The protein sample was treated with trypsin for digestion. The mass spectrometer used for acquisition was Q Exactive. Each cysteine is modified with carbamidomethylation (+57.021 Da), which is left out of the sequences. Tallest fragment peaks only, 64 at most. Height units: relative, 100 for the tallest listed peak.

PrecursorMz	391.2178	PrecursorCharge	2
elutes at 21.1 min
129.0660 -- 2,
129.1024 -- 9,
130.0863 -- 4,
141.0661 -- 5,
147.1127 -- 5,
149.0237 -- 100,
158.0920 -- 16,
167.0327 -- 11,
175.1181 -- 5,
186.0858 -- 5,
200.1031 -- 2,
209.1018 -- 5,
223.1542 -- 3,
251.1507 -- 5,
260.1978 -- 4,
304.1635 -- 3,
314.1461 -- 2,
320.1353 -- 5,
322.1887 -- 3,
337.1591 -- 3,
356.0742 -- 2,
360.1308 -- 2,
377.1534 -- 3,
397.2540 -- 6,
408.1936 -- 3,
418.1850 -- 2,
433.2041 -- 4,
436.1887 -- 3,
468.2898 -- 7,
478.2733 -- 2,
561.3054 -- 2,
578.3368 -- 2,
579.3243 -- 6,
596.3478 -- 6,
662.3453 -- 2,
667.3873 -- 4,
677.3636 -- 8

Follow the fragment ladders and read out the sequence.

The 2+ precursor at m/z 391.2178 corresponds to a neutral mass of 780.421 Da.

y series (read from the C-terminus; start 19.018, water plus a proton):
y1 147.1127: +128.0949 = K
y2 260.1978: +113.0851 = L/I
y3 397.2540: +137.0562 = H
y4 468.2898: +71.0358 = A
y5 596.3478: +128.0580 = Q
y6 667.3873: +71.0395 = A
End of the y ladder to MH+: 114.04 = N

Take a proton (1.007) as the start and read the b series from the N-terminus:
b2 186.0858: +185.0785 = a gap that could be A + N, or G + Q
b3 314.1461: +128.0603 = Q

The matched sequence, NAQAHLK, has a theoretical mass of 780.424 Da. The steps do not tell L from I, so the letters chosen there are not shown by the ladders.

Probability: 99%
Annotated peaks: 129.10 (y1-H2O); 130.09 (y1-NH3); 147.11 (y1); 158.09 (a2); 186.09 (b2); 260.20 (y2); 314.15 (b3); 322.19 (int. AHL); 337.16 (int. QAH); 397.25 (y3); 468.29 (y4); 579.32 (y5-NH3); 596.35 (y5); 667.39 (y6)